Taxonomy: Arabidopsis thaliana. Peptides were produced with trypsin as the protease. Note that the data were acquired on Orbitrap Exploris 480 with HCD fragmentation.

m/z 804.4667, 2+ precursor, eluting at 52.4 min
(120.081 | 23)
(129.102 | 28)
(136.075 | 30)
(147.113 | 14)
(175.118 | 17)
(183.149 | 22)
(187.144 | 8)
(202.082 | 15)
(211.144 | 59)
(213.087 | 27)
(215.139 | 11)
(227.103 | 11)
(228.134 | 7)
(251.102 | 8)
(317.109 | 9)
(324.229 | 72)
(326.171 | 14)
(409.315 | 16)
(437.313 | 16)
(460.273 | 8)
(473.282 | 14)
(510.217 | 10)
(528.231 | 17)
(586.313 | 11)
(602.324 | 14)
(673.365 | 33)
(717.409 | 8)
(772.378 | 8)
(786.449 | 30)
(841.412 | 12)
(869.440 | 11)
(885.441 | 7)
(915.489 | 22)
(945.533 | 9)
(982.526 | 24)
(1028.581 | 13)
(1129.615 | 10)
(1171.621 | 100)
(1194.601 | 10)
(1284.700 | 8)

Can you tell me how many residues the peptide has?
15 residues long.

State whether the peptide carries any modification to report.
No modification to report.

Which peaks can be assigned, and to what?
{"147.11": "y1", "460.27": "y4", "717.41": "y7", "945.53": "y9", "1171.62": "y11", "586.31": "y11++", "1284.70": "y12", "211.14": "b2", "324.23": "b3", "437.31": "b4", "129.10": "y1-H2O", "183.15": "a2", "409.32": "a4", "227.10": "int PE"}

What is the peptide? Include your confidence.
LPLLPEEVTGVEALK
Match probability: 0.99

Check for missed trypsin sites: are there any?
There are none.

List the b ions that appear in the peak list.
b2, b3 and b4.

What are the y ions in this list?
y1, y4, y7, y9, y11 and y12.